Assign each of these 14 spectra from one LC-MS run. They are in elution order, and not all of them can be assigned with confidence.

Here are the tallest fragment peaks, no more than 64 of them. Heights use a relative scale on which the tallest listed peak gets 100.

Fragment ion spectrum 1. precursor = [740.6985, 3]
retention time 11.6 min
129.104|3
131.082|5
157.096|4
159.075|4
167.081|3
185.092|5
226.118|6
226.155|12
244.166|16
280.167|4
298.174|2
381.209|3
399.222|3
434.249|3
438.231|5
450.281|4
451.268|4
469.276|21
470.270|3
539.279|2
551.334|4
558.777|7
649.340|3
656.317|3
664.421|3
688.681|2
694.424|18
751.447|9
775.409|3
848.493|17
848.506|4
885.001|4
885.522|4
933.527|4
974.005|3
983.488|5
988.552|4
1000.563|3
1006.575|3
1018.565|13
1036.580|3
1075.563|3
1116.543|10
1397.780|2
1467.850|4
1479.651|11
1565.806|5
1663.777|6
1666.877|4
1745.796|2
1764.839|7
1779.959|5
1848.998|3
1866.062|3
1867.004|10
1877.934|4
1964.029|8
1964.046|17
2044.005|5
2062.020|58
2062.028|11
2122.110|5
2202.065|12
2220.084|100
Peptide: GTPSLTPRLT(+79.97)PTGS(+79.97)PKPQPK
P(correct): 0.55
Other possibilities: GTPSLT(+79.97)PRLTPTGS(+79.97)PKPQPK (confidence 0.20); GTPSLTPRLT(+79.97)PT(+79.97)GSPKPQPK (confidence 0.05)
Observed mass: 2219.074 Da
Annotated peaks for the first candidate: 131.082 = a2; 157.096 = PS-CO internal; 159.075 = b2; 167.081 = PS-H2O internal; 185.092 = PS internal; 226.118 = PQ internal; 226.155 = y2-H2O; 244.166 = y2; 280.167 = PSL-H2O internal; 298.174 = PSL internal; 399.222 = TPSL internal; 438.231 = b5-H2O; 451.268 = y4-H2O; 469.276 = y4; 539.279 = b6-H2O; 558.777 = y10²⁺; 694.424 = y6; 1006.575 = b10-H3PO4; 1018.565 = y10-H3PO4; 1116.543 = y10; 1565.806 = y14-H3PO4; 1663.777 = y14; 1666.877 = y15-H3PO4; 1764.839 = y15; 1779.959 = y16-H3PO4; 1867.004 = y17-H3PO4; 1877.934 = y16; 1964.029 = y18-H3PO4; 2044.005 = y18-H2O; 2062.020 = y18; 2220.084 = prec

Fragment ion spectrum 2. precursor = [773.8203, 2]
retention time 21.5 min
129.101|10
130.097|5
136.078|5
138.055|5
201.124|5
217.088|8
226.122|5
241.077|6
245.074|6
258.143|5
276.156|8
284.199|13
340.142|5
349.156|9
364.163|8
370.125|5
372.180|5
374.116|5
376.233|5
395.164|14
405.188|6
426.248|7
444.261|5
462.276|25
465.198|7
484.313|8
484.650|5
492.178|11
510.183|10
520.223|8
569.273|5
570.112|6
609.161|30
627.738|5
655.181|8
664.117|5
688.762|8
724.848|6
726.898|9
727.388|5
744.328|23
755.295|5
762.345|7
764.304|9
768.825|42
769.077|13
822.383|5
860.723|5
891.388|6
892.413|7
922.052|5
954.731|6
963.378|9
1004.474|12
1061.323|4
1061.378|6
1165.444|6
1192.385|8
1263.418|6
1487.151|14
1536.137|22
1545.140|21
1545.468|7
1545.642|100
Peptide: GILAMDES(+79.97)NATC(+57.02)GK
P(correct): 0.60
Other possibilities: GILAMDESNAT(+79.97)C(+57.02)GK (confidence 0.30)
Observed mass: 1545.626 Da
Annotated peaks for the first candidate: 129.101 = y1-H2O; 284.199 = b3; 364.163 = y3; 688.762 = y12²⁺; 963.378 = y9-H3PO4; 1061.378 = y9; 1165.444 = b11-H2O; 1192.385 = y10; 1263.418 = y11

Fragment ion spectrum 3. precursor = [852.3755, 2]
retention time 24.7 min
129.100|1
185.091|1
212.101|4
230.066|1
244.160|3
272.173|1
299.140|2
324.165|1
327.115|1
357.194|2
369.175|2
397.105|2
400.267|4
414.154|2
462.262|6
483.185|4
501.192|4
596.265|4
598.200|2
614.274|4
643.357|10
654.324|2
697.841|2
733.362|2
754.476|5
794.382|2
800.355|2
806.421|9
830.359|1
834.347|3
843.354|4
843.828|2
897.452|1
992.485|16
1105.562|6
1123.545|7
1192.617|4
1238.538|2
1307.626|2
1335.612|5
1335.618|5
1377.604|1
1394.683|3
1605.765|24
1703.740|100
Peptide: S(+79.97)AASDSIWYGADRPK
P(correct): 0.99
Other possibilities: none
Modified residues: phosphorylation on S1
Bonds covered: 9 of 14
Observed mass: 1702.736 Da
Stretches of unproven order: S1-A2, G10-D12, R13-K15
Annotated peaks: 212.101 = b3-H3PO4; 299.140 = b4-H3PO4; 397.105 = b4; 400.267 = y3; 414.154 = b5-H3PO4; 501.192 = b6-H3PO4; 614.274 = b7-H3PO4; 643.357 = y6; 654.324 = y11²⁺; 697.841 = y12²⁺; 733.362 = y13²⁺; 800.355 = b8-H3PO4; 806.421 = y7; 843.354 = prec-H2O²⁺; 992.485 = y8; 1105.562 = y9; 1192.617 = y10; 1307.626 = y11; 1394.683 = y12; 1703.740 = prec

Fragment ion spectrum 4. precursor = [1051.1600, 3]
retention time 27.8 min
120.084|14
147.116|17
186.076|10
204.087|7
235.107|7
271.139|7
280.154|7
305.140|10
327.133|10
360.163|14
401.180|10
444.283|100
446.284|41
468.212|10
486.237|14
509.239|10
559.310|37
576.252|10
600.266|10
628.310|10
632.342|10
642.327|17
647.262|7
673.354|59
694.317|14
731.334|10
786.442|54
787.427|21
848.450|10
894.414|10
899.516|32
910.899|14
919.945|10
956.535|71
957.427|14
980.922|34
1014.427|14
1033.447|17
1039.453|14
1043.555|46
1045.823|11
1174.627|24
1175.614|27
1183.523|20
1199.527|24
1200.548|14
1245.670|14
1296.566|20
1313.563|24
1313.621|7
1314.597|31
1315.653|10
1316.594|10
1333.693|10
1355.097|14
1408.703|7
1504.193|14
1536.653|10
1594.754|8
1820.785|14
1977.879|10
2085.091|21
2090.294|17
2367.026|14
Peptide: AAGASGAGVGGEEGGANPFDFSAMSGLLNDPSIK
P(correct): 0.90
Other possibilities: none
Modified residues: none
Bonds covered: 16 of 33
Observed mass: 3150.458 Da
Stretches of unproven order: A1-A4, S5-A7, G8-V9, G10-A16, P18-F19, D20-S22, P31-I33
Annotated peaks: 147.116 = y1; 235.107 = FS internal; 271.139 = b4; 280.154 = y5²⁺; 327.133 = NDP internal; 444.283 = y4; 468.212 = b7-H2O; 486.237 = b7; 559.310 = y5; 642.327 = b9; 673.354 = y6; 786.442 = y7; 899.516 = y8; 919.945 = y17²⁺; 956.535 = y9; 1043.555 = y10; 1174.627 = y11; 1199.527 = b16; 1245.670 = y12; 1296.566 = b17-NH3; 1313.563 = b17; 1315.653 = y13-NH3; 1594.754 = y15; 1977.879 = b23

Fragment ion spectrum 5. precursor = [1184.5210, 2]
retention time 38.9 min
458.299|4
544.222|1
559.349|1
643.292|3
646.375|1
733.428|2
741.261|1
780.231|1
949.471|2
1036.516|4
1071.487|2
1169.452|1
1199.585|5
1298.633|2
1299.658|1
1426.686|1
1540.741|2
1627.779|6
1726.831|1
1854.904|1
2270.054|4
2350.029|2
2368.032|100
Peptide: S(+79.97)QSMGAVSNQVYSSESSTPTLK
P(correct): 0.65
Other possibilities: SQS(+79.97)MGAVSNQVYSSESSTPTLK (confidence 0.35)
Observed mass: 2367.027 Da
Annotated peaks for the first candidate: 458.299 = y4; 544.222 = b6-H3PO4; 559.349 = y5; 643.292 = b7-H3PO4; 646.375 = y6; 741.261 = b7; 949.471 = y9; 1036.516 = y10; 1071.487 = b11-H3PO4; 1169.452 = b11; 1199.585 = y11; 1298.633 = y12; 1426.686 = y13; 1540.741 = y14; 1627.779 = y15; 1726.831 = y16; 1854.904 = y18; 2368.032 = prec

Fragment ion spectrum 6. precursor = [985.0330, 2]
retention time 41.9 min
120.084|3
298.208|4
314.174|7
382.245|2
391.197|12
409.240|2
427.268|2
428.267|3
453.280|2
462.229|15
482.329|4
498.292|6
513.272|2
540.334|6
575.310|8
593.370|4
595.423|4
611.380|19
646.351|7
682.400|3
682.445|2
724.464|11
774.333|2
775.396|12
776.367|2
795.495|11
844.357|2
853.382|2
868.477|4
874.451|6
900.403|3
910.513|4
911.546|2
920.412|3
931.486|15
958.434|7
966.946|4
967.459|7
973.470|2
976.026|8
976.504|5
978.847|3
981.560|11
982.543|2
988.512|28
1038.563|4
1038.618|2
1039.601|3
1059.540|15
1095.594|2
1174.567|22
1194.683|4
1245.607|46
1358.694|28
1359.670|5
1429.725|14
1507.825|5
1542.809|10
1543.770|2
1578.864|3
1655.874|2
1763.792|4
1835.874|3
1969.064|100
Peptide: EALLLAIADAGGVEALASER
P(correct): 0.98
Other possibilities: none
Modified residues: none
Bonds covered: 15 of 19
Observed mass: 1968.051 Da
Stretches of unproven order: E1-L3, S18-R20
Annotated peaks: 314.174 = b3; 391.197 = y3; 409.240 = b4-H2O; 462.229 = y4; 540.334 = b5; 575.310 = y5; 593.370 = b6-H2O; 611.380 = b6; 646.351 = y6; 724.464 = b7; 775.396 = y7; 795.495 = b8; 874.451 = y8; 910.513 = b9; 931.486 = y9; 976.026 = prec-H2O²⁺; 976.504 = prec-NH3²⁺; 981.560 = b10; 988.512 = y10; 1038.563 = b11; 1059.540 = y11; 1095.594 = b12; 1174.567 = y12; 1194.683 = b13; 1245.607 = y13; 1358.694 = y14; 1429.725 = y15; 1507.825 = b16; 1542.809 = y16; 1578.864 = b17; 1655.874 = y17; 1969.064 = prec

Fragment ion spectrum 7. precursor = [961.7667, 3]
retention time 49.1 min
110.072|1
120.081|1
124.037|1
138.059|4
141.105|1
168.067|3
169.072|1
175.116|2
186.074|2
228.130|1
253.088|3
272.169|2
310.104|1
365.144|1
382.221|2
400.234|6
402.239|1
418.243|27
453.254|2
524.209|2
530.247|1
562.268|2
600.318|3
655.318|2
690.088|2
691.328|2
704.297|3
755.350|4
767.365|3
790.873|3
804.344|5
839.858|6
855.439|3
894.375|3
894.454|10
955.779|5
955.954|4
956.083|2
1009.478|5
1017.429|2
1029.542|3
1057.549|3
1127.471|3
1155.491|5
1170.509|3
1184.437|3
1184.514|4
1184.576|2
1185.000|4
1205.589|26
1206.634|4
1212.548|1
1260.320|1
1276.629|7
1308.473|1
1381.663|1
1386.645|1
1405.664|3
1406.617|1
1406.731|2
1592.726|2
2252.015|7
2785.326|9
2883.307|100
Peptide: RLNS(+79.97)FSPAAMHDAEAPVDGASGGVYQR
P(correct): 0.45
Other possibilities: RLNSFS(+79.97)PAAMHDAEAPVDGASGGVYQR (confidence 0.45)
Observed mass: 2882.278 Da
Annotated peaks for the first candidate: 110.072 = imm H; 120.081 = imm F; 175.116 = y1; 453.254 = b4-H3PO4; 600.318 = b5-H3PO4; 655.318 = b12-H3PO4²⁺; 704.297 = b12²⁺; 755.350 = b14-H3PO4²⁺; 790.873 = b15-H3PO4²⁺; 804.344 = b14²⁺; 839.858 = b15²⁺; 855.439 = b8-H3PO4; 894.454 = y9; 955.779 = prec-H2O³⁺; 956.083 = prec-NH3³⁺; 1009.478 = y10; 1155.491 = b10; 1205.589 = y12; 1276.629 = y13; 1405.664 = y14

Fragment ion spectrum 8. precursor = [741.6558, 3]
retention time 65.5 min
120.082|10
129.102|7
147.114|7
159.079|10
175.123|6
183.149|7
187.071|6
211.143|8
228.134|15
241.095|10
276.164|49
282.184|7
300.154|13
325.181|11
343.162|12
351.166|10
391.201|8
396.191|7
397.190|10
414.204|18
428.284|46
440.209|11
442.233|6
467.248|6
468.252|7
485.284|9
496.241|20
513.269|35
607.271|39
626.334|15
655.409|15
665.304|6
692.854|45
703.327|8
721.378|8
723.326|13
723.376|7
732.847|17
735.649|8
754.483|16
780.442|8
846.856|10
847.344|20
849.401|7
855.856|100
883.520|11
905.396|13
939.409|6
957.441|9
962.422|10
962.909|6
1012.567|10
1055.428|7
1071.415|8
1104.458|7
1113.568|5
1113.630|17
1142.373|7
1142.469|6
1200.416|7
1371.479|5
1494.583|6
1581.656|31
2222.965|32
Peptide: DALNVS(+79.97)QAWRWS(+79.97)LPYEK
P(correct): 0.50
Other possibilities: DALNVSQAWRWS(+79.97)LPY(+79.97)EK (confidence 0.40)
Observed mass: 2221.946 Da
Annotated peaks for the first candidate: 129.102 = y1-H2O; 147.114 = y1; 159.079 = a2; 187.071 = b2; 300.154 = b3; 325.181 = y5²⁺; 396.191 = b4-H2O; 414.204 = b4; 496.241 = b5-NH3; 513.269 = b5; 723.376 = y11-H3PO4²⁺; 735.649 = prec-H2O³⁺; 846.856 = y12-H2O²⁺; 847.344 = y12-NH3²⁺; 855.856 = y12²⁺; 905.396 = y13²⁺; 962.422 = y14²⁺; 2222.965 = prec

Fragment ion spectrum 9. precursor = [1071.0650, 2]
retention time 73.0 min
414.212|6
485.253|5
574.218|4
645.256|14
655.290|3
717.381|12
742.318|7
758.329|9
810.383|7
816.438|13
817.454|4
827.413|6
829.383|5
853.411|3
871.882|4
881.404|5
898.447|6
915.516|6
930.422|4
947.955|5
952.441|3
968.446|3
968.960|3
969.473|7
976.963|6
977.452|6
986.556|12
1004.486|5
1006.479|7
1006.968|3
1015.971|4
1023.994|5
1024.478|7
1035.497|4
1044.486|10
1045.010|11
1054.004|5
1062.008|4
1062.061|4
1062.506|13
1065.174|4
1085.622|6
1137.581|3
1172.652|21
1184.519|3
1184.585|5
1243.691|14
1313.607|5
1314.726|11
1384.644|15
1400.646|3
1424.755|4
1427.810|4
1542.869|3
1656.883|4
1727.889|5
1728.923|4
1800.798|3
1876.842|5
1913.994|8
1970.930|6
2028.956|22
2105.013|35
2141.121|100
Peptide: NIWANDLAASVAVVEELQAK
P(correct): 0.99
Other possibilities: none
Modified residues: none
Bonds covered: 12 of 19
Observed mass: 2140.115 Da
Stretches of unproven order: N1-I2, N5-D6, E15-K20
Annotated peaks: 414.212 = b3; 485.253 = b4; 717.381 = y6; 810.383 = b7-NH3; 816.438 = y7; 827.413 = b7; 881.404 = b8-NH3; 898.447 = b8; 915.516 = y8; 952.441 = b9-NH3; 969.473 = b9; 986.556 = y9; 1062.061 = prec-H2O²⁺; 1085.622 = y10; 1137.581 = b11-H2O; 1172.652 = y11; 1243.691 = y12; 1314.726 = y13; 1424.755 = b14; 1427.810 = y14; 1656.883 = y16; 1727.889 = y17; 1913.994 = y18; 2141.121 = prec

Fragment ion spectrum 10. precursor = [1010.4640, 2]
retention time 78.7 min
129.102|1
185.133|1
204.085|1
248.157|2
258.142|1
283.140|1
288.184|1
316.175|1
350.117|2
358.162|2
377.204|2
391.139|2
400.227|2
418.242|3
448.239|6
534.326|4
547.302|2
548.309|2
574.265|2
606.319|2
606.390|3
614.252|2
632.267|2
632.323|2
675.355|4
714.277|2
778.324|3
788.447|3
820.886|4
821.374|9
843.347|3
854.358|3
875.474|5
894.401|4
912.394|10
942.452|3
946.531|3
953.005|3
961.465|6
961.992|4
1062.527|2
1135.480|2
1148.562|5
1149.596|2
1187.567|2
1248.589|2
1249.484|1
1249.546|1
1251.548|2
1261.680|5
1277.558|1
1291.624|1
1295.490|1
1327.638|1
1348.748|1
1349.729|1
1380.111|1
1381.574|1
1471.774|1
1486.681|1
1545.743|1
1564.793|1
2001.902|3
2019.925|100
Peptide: VGSNS(+79.97)FSLSDASLQVAETK
P(correct): 0.60
Other possibilities: VGSNSFS(+79.97)LSDASLQVAETK (confidence 0.35)
Observed mass: 2018.913 Da
Annotated peaks for the first candidate: 129.102 = a2; 248.157 = y2; 358.162 = b4; 377.204 = y3; 448.239 = y4; 547.302 = y5; 574.265 = b6-H3PO4; 675.355 = y6; 788.447 = y7; 854.358 = b8-H2O; 875.474 = y8; 946.531 = y9; 961.465 = prec-H3PO4²⁺; 1148.562 = y11; 1261.680 = y12; 1545.743 = b16-H3PO4; 1564.793 = y15-H3PO4

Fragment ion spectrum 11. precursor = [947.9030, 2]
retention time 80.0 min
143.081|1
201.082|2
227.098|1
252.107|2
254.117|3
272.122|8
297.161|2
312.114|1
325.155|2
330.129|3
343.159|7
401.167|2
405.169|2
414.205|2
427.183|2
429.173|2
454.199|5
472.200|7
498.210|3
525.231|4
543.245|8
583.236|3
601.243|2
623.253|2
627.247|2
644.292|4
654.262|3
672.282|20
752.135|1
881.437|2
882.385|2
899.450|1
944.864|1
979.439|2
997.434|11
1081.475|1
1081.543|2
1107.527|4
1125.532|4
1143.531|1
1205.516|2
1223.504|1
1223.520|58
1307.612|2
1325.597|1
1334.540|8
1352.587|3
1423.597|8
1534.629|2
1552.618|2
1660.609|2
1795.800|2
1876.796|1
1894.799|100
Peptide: EAAAEAEPEPTTDATS(+79.97)PK
P(correct): 0.75
Other possibilities: EAAAEAEPEPTTDAT(+79.97)SPK (confidence 0.10)
Observed mass: 1893.791 Da
Annotated peaks for the first candidate: 143.081 = AA internal; 254.117 = b3-H2O; 272.122 = b3; 325.155 = b4-H2O; 330.129 = EAE internal; 343.159 = b4; 401.167 = AEAE internal; 427.183 = EAEP internal; 454.199 = b5-H2O; 472.200 = b5; 525.231 = b6-H2O; 543.245 = b6; 644.292 = a7; 654.262 = b7-H2O; 672.282 = b7; 899.450 = y9-H3PO4; 997.434 = y9; 1125.532 = y11-H3PO4; 1205.516 = y11-H2O; 1223.520 = y11; 1325.597 = y13-H3PO4; 1334.540 = y12-H2O; 1352.587 = y12; 1423.597 = y13; 1534.629 = y14-H2O; 1552.618 = y14; 1894.799 = prec

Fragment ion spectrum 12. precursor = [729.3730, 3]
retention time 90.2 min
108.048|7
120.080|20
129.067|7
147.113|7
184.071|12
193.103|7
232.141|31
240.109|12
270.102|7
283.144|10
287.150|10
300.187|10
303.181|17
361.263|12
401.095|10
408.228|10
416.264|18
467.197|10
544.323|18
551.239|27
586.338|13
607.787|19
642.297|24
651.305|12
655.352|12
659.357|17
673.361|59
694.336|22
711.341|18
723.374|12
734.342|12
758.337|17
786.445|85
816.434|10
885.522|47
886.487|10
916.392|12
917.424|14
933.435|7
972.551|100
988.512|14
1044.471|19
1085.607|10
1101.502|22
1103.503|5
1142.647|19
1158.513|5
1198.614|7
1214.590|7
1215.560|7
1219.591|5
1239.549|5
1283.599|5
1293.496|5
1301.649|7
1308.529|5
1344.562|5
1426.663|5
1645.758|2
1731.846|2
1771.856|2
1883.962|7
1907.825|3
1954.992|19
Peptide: M(+15.99)M(+15.99)LAHAASAQGISVIEQIAGR
P(correct): 0.99
Other possibilities: none
Modified residues: oxidation on M1 and oxidation on M2
Bonds covered: 12 of 20
Observed mass: 2185.097 Da
Stretches of unproven order: M1-A7, S8-A9, G20-R21
Annotated peaks: 129.067 = AG internal; 232.141 = y2; 303.181 = y3; 416.264 = y4; 544.323 = y5; 551.239 = b11²⁺; 607.787 = b12²⁺; 642.297 = b13-H2O²⁺; 651.305 = b13²⁺; 655.352 = y6-H2O; 673.361 = y6; 694.336 = b7-CH4SO; 723.374 = prec-H2O³⁺; 758.337 = b7; 786.445 = y7; 885.522 = y8; 916.392 = b9; 972.551 = y9; 1044.471 = b10; 1101.502 = b11; 1142.647 = y11; 1214.590 = b12; 1283.599 = b13-H2O; 1883.962 = b18; 1954.992 = b19

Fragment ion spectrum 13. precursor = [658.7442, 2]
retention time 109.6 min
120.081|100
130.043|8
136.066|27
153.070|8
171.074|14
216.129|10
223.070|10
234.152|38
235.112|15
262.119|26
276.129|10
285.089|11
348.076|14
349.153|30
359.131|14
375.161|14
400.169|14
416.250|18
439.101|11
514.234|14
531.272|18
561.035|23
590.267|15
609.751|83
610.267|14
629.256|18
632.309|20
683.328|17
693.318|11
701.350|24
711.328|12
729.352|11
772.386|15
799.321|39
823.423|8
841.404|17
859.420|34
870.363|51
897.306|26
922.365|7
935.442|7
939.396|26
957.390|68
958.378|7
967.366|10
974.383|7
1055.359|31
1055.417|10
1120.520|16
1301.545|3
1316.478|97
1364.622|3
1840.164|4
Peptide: GGFSAS(+79.97)TDSLS(+79.97)K
P(correct): 0.80
Other possibilities: GGFSAST(+79.97)DSLS(+79.97)K (confidence 0.05)
Observed mass: 1315.474 Da
Annotated peaks for the first candidate: 120.081 = imm F; 262.119 = b3; 349.153 = b4; 400.169 = y7-H3PO4²⁺; 416.250 = y4-H3PO4; 514.234 = y4; 531.272 = y5-H3PO4; 590.267 = b7-H3PO4; 609.751 = prec-H3PO4²⁺; 629.256 = y5; 799.321 = y7-H3PO4; 870.363 = y8-H3PO4; 897.306 = y7; 957.390 = y9-H3PO4; 1055.359 = y9; 1316.478 = prec

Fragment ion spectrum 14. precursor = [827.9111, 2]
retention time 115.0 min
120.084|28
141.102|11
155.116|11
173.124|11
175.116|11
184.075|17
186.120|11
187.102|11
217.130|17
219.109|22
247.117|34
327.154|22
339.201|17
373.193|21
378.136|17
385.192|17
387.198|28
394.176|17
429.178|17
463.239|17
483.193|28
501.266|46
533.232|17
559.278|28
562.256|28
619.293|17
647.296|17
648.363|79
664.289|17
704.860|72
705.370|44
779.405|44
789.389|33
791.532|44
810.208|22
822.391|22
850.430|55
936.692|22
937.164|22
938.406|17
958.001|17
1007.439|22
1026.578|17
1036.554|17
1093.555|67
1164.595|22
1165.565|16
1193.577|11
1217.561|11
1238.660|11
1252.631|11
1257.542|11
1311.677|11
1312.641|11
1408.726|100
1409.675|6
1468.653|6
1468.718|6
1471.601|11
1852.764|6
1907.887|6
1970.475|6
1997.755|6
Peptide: M(+15.99)VPFAGWAMPIQYK
P(correct): 0.99
Other possibilities: none
Modified residues: oxidation on M1
Bonds covered: 8 of 13
Observed mass: 1653.808 Da
Stretches of unproven order: M1-V2, W7-A8, P10-I11, Q12-K14
Annotated peaks: 619.293 = b6; 648.363 = y5; 704.860 = y12²⁺; 779.405 = y6; 1007.439 = b9; 1093.555 = y9; 1164.595 = y10; 1217.561 = b11; 1311.677 = y11; 1408.726 = y12

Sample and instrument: The study looks for phosphoproteins that act downstream of SnRK2 protein kinases in abscisic acid (ABA) signalling in the moss Physcomitrella patens. Phosphoproteomes of a SnRK2 quadruple knockout mutant were measured by label-free LC-MS/MS, presumably alongside wild type. Recorded for this sample: organism: Physcomitrella patens. Proteins were subjected to digestion with trypsin. The instrument was TripleTOF 5600.